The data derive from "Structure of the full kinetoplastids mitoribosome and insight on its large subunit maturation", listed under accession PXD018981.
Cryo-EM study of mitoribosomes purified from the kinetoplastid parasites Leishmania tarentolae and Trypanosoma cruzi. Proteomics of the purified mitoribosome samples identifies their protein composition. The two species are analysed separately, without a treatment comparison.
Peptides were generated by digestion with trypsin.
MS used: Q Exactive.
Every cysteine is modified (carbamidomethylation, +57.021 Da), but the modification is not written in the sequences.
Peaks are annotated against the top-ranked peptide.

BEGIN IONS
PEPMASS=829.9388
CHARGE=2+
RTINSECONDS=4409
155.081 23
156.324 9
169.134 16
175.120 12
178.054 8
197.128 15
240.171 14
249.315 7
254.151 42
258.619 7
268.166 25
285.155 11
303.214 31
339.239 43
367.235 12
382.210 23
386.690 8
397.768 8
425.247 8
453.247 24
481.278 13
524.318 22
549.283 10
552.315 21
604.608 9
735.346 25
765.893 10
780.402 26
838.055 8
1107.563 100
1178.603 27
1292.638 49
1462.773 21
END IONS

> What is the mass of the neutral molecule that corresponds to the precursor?
The expression (m/z − 1.00728) × 2 evaluates to 1657.863 Da.

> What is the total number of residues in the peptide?
15 amino acid residues.

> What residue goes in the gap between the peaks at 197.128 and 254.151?
The separation is 57.023, consistent with glycine (G) at residue mass 57.021.

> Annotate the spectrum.
303.214 (y2 +RK), 549.283 (y4 +MD), 735.346 (y6 +GE), 1107.563 (y9 +PFK), 1178.603 (y10 +A), 1292.638 (y11 +N), 780.402 (y14^2 +PGI), 197.128 (b2 +VP), 254.151 (b3 +G), 367.235 (b4 +I), 481.278 (b5 +N), 552.315 (b6 +A), 169.134 (a2), 339.239 (a4), 524.318 (a6), 155.081 (internal PG), 268.166 (internal PGI), 285.155 (internal GIN), 382.210 (internal PGIN), 453.247 (internal PGINA)

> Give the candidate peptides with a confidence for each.
VPGINAPFKGEMDRK
Confidence: secure, 99%
Also possible: none